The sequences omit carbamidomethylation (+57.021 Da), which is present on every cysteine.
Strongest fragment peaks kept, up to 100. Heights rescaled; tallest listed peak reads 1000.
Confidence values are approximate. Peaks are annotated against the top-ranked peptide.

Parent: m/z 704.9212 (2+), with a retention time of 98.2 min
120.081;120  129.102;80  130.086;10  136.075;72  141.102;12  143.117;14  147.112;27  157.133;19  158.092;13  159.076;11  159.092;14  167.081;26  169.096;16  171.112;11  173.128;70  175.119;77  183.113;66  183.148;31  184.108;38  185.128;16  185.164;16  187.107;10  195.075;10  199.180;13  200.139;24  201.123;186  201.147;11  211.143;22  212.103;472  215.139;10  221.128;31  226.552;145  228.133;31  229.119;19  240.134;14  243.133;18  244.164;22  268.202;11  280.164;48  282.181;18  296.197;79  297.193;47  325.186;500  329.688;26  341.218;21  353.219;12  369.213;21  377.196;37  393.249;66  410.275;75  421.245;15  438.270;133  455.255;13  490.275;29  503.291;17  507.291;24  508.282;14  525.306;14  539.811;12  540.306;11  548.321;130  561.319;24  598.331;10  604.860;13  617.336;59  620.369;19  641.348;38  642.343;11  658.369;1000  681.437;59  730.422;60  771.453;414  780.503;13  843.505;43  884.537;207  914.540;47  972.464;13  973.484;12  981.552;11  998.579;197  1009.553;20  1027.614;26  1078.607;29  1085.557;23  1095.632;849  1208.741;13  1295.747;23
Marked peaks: 175.12 -> y1 +R, 377.20 -> y3 +AM, 490.28 -> y4 +I, 561.32 -> y5 +A, 658.37 -> y6 +P, 329.69 -> y6++, 771.45 -> y7 +L, 884.54 -> y8 +I, 998.58 -> y9 +N, 1095.63 -> y10 +P, 548.32 -> y10++, 604.86 -> y11++ +I, 1295.75 -> y12 +S, 201.12 -> b2 +IS, 525.31 -> b5 +IPN, 158.09 -> y1-NH3, 641.35 -> y6-NH3, 981.55 -> y9-NH3, 1078.61 -> y10-NH3, 539.81 -> y10-NH3++, 183.11 -> b2-H2O, 296.20 -> b3-H2O, 393.25 -> b4-H2O, 507.29 -> b5-H2O, 173.13 -> a2, 141.10 -> int PA-CO, 157.13 -> int AI-CO, 169.10 -> int PA, 183.15 -> int IP-CO, 184.11 -> int PN-CO, 185.13 -> int AI, 200.14 -> int NI-CO, 211.14 -> int IP, 212.10 -> int PN, 228.13 -> int NI, 282.18 -> int LPA, 325.19 -> int IPN, 341.22 -> int NIL, 353.22 -> int PAIA, 438.27 -> int IPNI
Putative IDs:
- ISIPNILPAIAMR - confident, 99%
Chemical formula: C64H113N17O16S; Mass error: +0.5 ppm; Share of listed intensity explained: 78%; Measured neutral mass: 1407.828 Da; Order not shown by the fragments: A11-M12

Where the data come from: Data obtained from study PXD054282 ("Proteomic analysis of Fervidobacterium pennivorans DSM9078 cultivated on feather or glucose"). Sample species: Fervidobacterium pennivorans DSM 9078. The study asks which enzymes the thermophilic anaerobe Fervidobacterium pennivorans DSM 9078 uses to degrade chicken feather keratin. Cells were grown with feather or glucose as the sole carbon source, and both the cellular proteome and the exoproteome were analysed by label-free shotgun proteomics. Experimental condition: strain: DSM 9078; genome: CP003260. Protein cleavage by trypsin. MS used: Orbitrap Exploris 480.